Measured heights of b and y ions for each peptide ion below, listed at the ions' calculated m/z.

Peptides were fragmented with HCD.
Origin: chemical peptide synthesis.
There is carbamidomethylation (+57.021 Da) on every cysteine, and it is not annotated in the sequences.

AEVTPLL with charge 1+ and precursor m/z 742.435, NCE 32
(611.340,2) b6
(498.256,3) b5
(443.286,18) y4
(401.203,19) b4
(342.239,100) y3
(300.155,20) b3
(245.186,16) y2
(201.087,29) b2

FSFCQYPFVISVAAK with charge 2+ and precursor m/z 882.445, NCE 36
(1382.714,4) y12
(1222.683,5) y11
(1094.625,23) y10
(931.561,100) y9
(834.508,9) y8
(833.329,3) b6
(687.440,15) y7
(670.265,5) b5
(588.372,37) y6
(542.207,9) b4
(475.287,60) y5
(466.284,4) y9²⁺
(388.255,21) y4
(382.176,6) b3
(289.187,31) y3
(235.108,31) b2
(218.150,20) y2
(147.113,15) y1

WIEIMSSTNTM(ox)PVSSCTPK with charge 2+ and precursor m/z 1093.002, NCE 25
(1756.791,7) y16
(1643.707,42) y15
(1512.667,57) y14
(1425.635,32) y13
(1338.603,29) y12
(1310.576,20) b11
(1237.555,30) y11
(1123.512,19) y10
(1022.465,23) y9
(943.421,17) y17²⁺
(875.429,100) y8
(760.370,8) b6
(679.308,41) y6
(673.338,17) b5
(592.276,19) y5
(542.297,28) b4
(505.244,5) y4
(429.213,65) b3
(345.213,7) y3
(300.171,19) b2
(244.166,27) y2

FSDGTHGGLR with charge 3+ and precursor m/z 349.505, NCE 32
(812.401,2) y8
(697.374,17) y7
(640.353,6) y6
(539.305,48) y5
(450.220,10) y9²⁺
(406.704,11) y8²⁺
(402.246,100) y4
(349.191,15) y7²⁺
(345.224,11) y3
(320.680,9) y6²⁺
(288.203,2) y2
(270.156,61) y5²⁺
(175.119,17) y1

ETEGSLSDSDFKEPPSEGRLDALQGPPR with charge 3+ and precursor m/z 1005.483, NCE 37
(1589.839,2) y15
(1328.154,3) y25²⁺
(1299.643,2) y24²⁺
(1256.127,3) y23²⁺
(1199.585,11) y22²⁺
(1179.659,2) y11
(1156.069,5) y21²⁺
(1098.556,11) y20²⁺
(1055.040,3) y19²⁺
(997.526,19) y18²⁺
(966.537,3) y9
(923.992,8) y17²⁺
(859.945,11) y16²⁺
(853.453,5) y8
(795.423,100) y15²⁺
(746.897,8) y14²⁺
(738.426,24) y7
(698.371,2) y13²⁺
(667.389,2) y6
(590.333,10) y11²⁺
(554.305,1) y5
(426.246,5) y4
(369.224,3) y3
(272.172,1) y2
(231.098,6) b2
(175.119,3) y1

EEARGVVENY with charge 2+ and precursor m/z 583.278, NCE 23
(1036.506,1) y9
(984.474,54) b9
(907.463,14) y8
(870.432,100) b8
(836.426,3) y7
(741.389,70) b7
(680.325,1) y6
(642.321,30) b6
(543.252,2) b5
(524.235,14) y4
(492.741,36) b9²⁺
(486.231,4) b4
(435.719,10) b8²⁺
(425.167,24) y3
(371.198,3) b7²⁺
(296.124,65) y2
(259.092,7) b2
(182.081,44) y1

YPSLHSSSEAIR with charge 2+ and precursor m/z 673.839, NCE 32
(1183.607,7) y11
(1086.554,49) y10
(999.522,17) y9
(886.438,82) y8
(859.394,22) b8
(749.379,77) y7
(662.347,19) y6
(598.298,7) b5
(592.307,100) y11²⁺
(543.781,18) y10²⁺
(500.265,14) y9²⁺
(461.239,4) b4
(443.723,39) y8²⁺
(359.240,6) y3
(348.155,14) b3
(261.123,7) b2
(175.119,19) y1

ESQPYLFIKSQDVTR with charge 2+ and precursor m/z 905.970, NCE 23
(1466.800,20) y12
(1436.706,6) b12
(1206.684,8) y10
(1093.600,36) y9
(978.493,12) b8
(946.532,26) y8
(865.409,12) b7
(841.449,16) y14²⁺
(833.448,28) y7
(797.933,10) y13²⁺
(733.904,100) y12²⁺
(718.341,14) b6
(705.353,30) y6
(618.321,4) y5
(375.235,14) y3
(345.140,4) b3
(276.167,2) y2
(175.119,2) y1